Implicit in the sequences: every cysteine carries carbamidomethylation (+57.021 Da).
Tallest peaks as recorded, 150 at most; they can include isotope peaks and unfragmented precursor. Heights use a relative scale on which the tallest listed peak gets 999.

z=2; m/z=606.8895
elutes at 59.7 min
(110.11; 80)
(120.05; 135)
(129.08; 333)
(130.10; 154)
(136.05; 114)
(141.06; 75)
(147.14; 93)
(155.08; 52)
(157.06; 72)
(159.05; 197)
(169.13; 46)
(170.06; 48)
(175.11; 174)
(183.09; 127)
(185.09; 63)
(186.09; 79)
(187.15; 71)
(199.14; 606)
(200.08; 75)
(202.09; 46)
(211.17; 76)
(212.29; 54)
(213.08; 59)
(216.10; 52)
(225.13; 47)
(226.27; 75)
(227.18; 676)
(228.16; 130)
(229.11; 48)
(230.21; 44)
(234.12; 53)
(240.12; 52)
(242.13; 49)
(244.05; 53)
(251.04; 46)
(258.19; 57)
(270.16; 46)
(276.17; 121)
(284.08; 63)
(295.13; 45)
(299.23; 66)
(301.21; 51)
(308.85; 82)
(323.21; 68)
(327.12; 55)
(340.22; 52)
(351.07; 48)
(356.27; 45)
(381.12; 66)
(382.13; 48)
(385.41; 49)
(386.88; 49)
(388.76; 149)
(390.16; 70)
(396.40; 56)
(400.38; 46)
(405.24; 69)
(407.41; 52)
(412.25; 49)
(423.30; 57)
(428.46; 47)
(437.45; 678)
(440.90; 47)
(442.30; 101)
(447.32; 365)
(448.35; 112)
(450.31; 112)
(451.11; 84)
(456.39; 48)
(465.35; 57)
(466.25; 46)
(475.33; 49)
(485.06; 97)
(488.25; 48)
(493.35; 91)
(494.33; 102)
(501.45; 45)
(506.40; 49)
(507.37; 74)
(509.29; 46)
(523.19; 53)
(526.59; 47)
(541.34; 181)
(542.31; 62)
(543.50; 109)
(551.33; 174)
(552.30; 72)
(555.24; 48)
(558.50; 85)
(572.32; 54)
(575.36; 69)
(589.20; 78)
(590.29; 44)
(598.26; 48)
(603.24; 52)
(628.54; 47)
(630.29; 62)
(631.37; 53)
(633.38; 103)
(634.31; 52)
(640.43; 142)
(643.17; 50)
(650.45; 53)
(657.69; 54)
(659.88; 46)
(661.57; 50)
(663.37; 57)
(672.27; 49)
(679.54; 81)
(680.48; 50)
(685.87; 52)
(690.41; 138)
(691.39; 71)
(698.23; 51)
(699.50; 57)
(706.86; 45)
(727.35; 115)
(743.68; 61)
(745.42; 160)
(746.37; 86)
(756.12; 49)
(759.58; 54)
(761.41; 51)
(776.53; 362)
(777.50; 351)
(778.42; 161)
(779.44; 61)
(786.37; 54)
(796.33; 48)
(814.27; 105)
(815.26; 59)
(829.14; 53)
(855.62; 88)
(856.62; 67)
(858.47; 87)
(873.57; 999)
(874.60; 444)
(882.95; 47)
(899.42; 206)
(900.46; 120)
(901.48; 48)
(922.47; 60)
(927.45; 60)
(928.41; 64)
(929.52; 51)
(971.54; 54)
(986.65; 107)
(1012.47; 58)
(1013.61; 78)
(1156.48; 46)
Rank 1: ILIPPKGLFSK
How sure: confident, 99%
Also possible: nothing close
Modifications: none | Chemical formula: C60H101N13O13 | Calculated monoisotopic mass: 1211.7642 Da | Error: +0.2 ppm | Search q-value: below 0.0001
Identified fragments: y8 = 873.57 | b4 or y8++ = 437.45 | b2 = 227.18 | a2 = 199.14 | y8 iso1 = 874.60 | y7 = 776.53 | y1-H2O = 129.08 | y5 = 551.33 | y7++ = 388.76 | F immonium = 120.05 | y5++ = 276.17 | y9 = 986.65 | y4 = 494.33 | y1 = 147.14 | y8-H2O = 855.62 | y6 = 679.54 | y5 iso1 = 552.30 | y2 = 234.12

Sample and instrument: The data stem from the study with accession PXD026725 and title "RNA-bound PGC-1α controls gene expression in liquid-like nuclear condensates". Source species: Mus musculus. enzyme=trypsin. MS2 resolution: low (0.5 m/z tolerance).